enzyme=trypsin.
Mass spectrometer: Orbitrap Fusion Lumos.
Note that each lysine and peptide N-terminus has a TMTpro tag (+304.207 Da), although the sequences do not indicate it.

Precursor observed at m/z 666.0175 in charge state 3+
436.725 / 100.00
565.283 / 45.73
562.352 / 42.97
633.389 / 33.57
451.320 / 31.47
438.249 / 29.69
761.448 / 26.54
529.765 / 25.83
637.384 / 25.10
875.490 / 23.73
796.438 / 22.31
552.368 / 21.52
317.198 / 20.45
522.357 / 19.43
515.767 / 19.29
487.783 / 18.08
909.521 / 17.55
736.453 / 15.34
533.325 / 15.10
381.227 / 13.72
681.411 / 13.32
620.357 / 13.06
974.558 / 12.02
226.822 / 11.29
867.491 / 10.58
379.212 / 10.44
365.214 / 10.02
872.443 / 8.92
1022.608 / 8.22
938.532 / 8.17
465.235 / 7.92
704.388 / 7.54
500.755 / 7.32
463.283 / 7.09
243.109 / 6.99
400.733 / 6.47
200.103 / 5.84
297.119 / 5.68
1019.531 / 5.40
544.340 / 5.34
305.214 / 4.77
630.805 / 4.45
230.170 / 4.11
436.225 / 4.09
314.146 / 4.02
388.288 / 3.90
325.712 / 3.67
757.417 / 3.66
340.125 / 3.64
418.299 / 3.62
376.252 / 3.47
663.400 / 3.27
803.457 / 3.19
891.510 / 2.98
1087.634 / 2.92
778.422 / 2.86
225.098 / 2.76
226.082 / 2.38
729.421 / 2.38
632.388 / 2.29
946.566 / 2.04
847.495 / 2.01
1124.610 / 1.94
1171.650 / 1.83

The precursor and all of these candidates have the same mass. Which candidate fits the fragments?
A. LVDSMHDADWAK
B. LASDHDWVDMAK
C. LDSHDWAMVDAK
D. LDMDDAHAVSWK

Answer C: LDSHDWAMVDAK. Matched b and y ions by option: 4 for A, 5 for B, 17 for C and 3 for D.

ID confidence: high, 99%
Interpreted peaks:
* 225.10 = int. SH
* 305.21 = intact tag
* 340.13 = int. DSH
* 379.21 = b4++
* 418.30 = b1+
* 436.73 = b5++
* 451.32 = y1+
* 522.36 = y2+
* 529.77 = b6++
* 533.33 = b2+
* 565.28 = b7++
* 620.36 = b3+
* 630.81 = b8++
* 637.38 = y3+
* 729.42 = a4+
* 736.45 = y4+
* 757.42 = b4+
* 867.49 = y5+
* 872.44 = b5+
* 938.53 = y6+
* 1124.61 = y7+